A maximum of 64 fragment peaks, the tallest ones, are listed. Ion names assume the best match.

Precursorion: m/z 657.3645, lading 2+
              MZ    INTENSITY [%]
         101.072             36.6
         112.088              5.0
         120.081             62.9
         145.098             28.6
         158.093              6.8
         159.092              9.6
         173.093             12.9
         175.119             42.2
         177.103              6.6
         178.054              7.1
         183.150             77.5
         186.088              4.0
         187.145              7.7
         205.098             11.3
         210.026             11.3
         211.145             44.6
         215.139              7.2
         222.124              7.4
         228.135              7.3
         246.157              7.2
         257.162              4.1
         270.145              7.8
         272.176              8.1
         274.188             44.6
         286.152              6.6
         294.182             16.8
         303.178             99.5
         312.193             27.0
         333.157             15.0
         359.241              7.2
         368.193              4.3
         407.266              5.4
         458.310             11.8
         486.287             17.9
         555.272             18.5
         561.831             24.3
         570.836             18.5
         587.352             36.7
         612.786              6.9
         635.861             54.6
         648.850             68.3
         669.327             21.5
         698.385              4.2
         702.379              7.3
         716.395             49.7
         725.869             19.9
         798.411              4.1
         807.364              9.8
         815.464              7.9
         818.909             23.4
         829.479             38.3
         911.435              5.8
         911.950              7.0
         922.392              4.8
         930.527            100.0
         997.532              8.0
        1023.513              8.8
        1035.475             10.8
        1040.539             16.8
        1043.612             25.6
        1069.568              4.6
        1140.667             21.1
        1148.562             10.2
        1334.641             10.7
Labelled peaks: {"y1": 175.119, "y2": 274.188, "y5": 587.352, "y5(2+)": 294.182, "y6": 702.379, "y7": 815.464, "y8(2+)": 486.287, "b2": 228.135, "b7": 798.411, "b9": 1040.539, "y1-17": 158.093, "y2-17": 257.162, "y9-17": 1069.568, "b9-17": 1023.513, "precursor-17(2+)": 648.850, "R-17 immonium": 112.088}
Suggested sequence: [+43.0058]-ALDRLDALEVR
Est. probability: 0.85
Runners-up: none of these, 0.15
Modified residues: carbamylation on the N-terminus
Chemical formula: C55H96N18O19
Monoisotopic mass: 1312.7099 Da
Share of listed intensity explained: 23%
Bonds covered: 8 of 10
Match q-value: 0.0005
Protein: Putative Cell division protein ZapB (NITINOP_1396, A0A0S4KPK6)
Location: 2-12
Organism: Candidatus Nitrospira
Neutral mass: 1312.714 Da

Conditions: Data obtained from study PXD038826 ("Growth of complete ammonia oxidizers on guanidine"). Sample origin: Candidatus Nitrospira inopinata. Proteins were subjected to digestion with trypsin. Acquired on Q Exactive HF with HCD.